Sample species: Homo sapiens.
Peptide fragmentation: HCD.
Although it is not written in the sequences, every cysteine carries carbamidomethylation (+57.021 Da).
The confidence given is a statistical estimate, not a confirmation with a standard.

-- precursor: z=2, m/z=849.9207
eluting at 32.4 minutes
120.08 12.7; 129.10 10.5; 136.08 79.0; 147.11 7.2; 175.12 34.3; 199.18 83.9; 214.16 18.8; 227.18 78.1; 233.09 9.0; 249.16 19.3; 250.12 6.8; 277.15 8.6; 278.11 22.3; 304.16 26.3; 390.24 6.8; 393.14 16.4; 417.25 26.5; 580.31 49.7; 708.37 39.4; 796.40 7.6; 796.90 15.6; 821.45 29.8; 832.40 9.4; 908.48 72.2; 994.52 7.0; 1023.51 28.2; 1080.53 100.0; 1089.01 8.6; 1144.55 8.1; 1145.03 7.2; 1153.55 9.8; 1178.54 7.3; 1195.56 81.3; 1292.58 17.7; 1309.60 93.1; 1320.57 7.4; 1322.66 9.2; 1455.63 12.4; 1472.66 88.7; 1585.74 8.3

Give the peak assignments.
175.12 -> y1 +R, 304.16 -> y2 +E, 417.25 -> y3 +I, 580.31 -> y4 +Y, 708.37 -> y5 +Q, 821.45 -> y6 +L, 908.48 -> y7 +S, 1023.51 -> y8 +D, 1080.53 -> y9 +G, 1195.56 -> y10 +D, 1309.60 -> y11 +N, 1472.66 -> y12 +Y, 1585.74 -> y13 +L, 227.18 -> b2 +IL, 390.24 -> b3 +Y, 1178.54 -> y10-NH3, 1292.58 -> y11-NH3, 1455.63 -> y12-NH3, 199.18 -> a2, 249.16 -> int(LY-CO), 250.12 -> int(YN-CO), 277.15 -> int(LY), 278.11 -> int(YN), 393.14 -> int(YND), 136.08 -> Y immonium

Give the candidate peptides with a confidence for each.
ILYNDGDSLQYIER
Assignment confidence: very high, 99%

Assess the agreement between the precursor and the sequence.
Theoretical m/z 849.9203; mass error +0.5 ppm.